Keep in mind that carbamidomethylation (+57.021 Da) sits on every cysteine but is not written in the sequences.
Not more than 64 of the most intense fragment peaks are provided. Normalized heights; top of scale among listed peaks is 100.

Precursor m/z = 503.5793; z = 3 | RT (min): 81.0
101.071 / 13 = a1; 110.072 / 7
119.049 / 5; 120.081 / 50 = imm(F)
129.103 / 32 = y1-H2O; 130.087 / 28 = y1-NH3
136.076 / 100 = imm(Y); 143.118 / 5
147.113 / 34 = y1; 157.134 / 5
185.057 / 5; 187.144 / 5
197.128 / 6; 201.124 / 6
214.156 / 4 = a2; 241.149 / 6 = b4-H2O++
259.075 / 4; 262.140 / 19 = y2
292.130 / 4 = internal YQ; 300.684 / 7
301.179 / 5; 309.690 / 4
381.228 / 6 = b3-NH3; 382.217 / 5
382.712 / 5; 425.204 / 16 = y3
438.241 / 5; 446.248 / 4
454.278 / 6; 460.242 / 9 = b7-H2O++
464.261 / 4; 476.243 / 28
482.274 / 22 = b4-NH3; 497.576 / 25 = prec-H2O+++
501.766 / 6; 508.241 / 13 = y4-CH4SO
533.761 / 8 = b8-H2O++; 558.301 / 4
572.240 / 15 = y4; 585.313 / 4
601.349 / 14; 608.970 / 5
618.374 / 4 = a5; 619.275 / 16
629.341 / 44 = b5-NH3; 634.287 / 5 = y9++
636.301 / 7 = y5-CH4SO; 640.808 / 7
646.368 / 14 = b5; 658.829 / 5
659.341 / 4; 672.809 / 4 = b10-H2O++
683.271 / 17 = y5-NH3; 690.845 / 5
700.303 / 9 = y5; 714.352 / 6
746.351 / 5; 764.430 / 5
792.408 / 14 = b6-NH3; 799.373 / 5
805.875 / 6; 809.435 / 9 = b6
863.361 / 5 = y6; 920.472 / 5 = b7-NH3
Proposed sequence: QLRTFYQM[Oxidation]YDK (very strong)
PTMs: oxidation on M8; Calculated monoisotopic mass: 1507.7130 Da; Mass error: +2.1 ppm; Bond coverage: 7 of 10; Organism: Homo sapiens; Neutral mass: 1507.716 Da

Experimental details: Source organism: Homo sapiens. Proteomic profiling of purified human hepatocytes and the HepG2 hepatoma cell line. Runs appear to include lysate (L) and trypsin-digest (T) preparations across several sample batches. The protein sample was treated with trypsin for digestion. These are HCD spectra.